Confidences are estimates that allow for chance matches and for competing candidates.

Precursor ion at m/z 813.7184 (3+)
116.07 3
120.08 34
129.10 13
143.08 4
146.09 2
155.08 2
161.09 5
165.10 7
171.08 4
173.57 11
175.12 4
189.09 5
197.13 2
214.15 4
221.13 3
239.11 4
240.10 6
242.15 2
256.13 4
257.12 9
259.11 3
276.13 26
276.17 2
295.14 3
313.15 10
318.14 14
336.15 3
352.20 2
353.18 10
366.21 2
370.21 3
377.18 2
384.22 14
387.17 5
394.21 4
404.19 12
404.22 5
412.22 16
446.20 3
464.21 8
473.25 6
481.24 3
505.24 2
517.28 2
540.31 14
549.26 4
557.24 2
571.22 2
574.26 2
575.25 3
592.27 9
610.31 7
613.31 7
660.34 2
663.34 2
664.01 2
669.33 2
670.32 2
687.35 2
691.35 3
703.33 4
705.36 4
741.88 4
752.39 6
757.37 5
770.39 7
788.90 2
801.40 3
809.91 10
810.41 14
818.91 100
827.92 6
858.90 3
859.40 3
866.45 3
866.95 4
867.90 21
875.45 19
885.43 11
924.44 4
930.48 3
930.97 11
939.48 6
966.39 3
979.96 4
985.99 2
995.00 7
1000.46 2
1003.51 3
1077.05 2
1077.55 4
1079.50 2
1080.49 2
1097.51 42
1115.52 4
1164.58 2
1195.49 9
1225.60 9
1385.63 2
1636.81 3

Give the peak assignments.
y1 +R: 175.12
y2 +T: 276.17
y3 +Q: 404.22
y4 +S(+79.97): 571.22
y9: 1195.49
y15++: 867.90
y16++ +L: 924.44
b2 +ST: 189.09
b3 +F: 336.15
b4 +Q: 464.21
b5 +Q: 592.27
b6 +L: 705.36
y4-H3PO4: 473.25
y5-H3PO4: 610.31
y6-H3PO4: 757.37
y7-H3PO4: 885.43
y7-NH3: 966.39
y9-H3PO4: 1097.51
y9-H3PO4++: 549.26
y10-H3PO4: 1225.60
y10-H3PO4++: 613.31
y12-H3PO4++: 691.35
y13-H3PO4++: 741.88
y14-H3PO4++: 770.39
y15-H3PO4: 1636.81
y15-H3PO4++: 818.91
y15-H2O++: 858.90
y15-NH3++: 859.40
y16-H3PO4++: 875.45
y17-H3PO4++: 939.48
y17-NH3++: 979.96
y18-H3PO4++: 1003.51
y19-H3PO4++: 1077.05
b2-H2O: 171.08
b3-H2O: 318.14
b4-H2O: 446.20
b5-H2O: 574.26
b5-NH3: 575.25
b6-H2O: 687.35
a2: 161.09
internal PG: 155.08
internal QL-CO: 214.15
internal QL: 242.15
internal PGT: 256.13
internal QQ: 257.12
internal FQ: 276.13
internal PGTG: 313.15
internal QQL: 370.21
internal TFQ: 377.18
internal FQQ: 404.19
internal PGTGV: 412.22
internal TFQQ: 505.24
internal FQQL: 517.28
internal PGTGVK: 540.31
imm(F): 120.08
y19-H3PO4++ M+1: 1077.55

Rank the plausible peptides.
STFQQLPGTGVKPDQFHS(+79.97)QTR
Assignment confidence: almost certain, 98%

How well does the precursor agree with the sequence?
Using the theoretical m/z of 813.7199, one obtains an error of -1.9 ppm.

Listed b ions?
b2, b3, b4, b5 and b6.

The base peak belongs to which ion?
m/z 818.91 = y15-H3PO4++; the last 15 residues (PGTGVKPDQFHSQTR), charge 2+ after loss of phosphoric acid.